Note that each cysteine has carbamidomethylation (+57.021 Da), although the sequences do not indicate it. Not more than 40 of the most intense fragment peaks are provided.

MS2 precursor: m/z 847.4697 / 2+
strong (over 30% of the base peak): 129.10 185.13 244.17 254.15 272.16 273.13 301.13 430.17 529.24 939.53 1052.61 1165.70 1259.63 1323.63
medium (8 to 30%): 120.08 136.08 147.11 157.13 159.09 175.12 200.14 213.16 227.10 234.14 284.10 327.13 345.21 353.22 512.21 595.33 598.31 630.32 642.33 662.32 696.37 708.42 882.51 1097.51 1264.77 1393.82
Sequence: NWEVIIGSSHIITPK
Match confidence: 99%
Modified residues: none
Calculated monoisotopic mass: 1692.9199 Da
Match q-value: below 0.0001
Protein: Protein ROP (100119538, A0A7M7LJ98)
Neutral mass: 1692.925 Da
Residues the ladder does not order: N1-W2, S8-I12
Matched peaks: {"y1 +K": 147.11, "y2 +P": 244.17, "y3 +T": 345.21, "y8": 882.51, "y9 +G": 939.53, "y10 +I": 1052.61, "y11 +I": 1165.70, "y12 +V": 1264.77, "y13 +E": 1393.82, "b2 +NW": 301.13, "b3 +E": 430.17, "b4 +V": 529.24, "b5 +I": 642.33, "y1-H2O": 129.10, "b2-NH3": 284.10, "b4-NH3": 512.21, "a2": 273.13, "int(VI)": 213.16, "immonium W": 159.09}

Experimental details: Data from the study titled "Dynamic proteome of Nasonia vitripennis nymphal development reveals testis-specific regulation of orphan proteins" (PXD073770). The biological material was derived from Nasonia vitripennis. Cleaved with trypsin. The instrument in this experiment was Q Exactive HF.